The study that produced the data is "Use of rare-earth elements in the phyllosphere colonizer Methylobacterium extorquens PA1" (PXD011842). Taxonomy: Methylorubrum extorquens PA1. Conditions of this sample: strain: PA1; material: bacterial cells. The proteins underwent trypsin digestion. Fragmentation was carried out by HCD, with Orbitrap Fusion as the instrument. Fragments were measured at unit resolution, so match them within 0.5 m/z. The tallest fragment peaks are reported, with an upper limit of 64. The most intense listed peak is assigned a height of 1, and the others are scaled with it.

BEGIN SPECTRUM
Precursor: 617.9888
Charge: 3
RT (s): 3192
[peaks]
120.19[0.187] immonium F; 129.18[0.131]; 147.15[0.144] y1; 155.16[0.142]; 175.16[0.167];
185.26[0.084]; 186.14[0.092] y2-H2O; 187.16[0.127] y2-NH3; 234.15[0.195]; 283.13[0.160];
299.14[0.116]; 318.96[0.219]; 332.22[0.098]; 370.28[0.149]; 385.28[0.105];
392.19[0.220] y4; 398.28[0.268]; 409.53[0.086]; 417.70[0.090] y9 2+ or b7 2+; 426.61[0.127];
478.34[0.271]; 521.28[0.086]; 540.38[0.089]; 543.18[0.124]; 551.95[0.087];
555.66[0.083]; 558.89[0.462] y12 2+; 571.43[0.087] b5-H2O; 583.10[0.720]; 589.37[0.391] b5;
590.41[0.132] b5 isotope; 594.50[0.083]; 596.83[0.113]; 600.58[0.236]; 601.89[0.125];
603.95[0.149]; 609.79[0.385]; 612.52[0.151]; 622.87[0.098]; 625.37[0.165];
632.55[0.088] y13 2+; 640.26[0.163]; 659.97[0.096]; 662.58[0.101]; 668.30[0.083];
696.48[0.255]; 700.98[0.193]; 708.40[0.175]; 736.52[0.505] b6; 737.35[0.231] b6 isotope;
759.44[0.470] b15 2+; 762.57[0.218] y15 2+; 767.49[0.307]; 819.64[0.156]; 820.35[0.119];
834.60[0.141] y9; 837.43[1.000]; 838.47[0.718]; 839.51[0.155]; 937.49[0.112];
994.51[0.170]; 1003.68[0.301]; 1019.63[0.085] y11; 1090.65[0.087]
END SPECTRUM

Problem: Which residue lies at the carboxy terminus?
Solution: Lysine (K).

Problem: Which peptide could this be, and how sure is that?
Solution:
1. TRAFIFPGQGSQAVGMGK, almost certain, 99%

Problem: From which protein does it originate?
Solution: Malonyl CoA-acyl carrier protein transacylase (fabD, A0AAX3WK24), residues 2 to 19.

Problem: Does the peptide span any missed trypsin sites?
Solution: The number of missed sites is 1: after R2.

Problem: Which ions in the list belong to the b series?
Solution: b5, b6 and b15.

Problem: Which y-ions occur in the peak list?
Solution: y1, y4, y9, y11, y12, y13 and y15.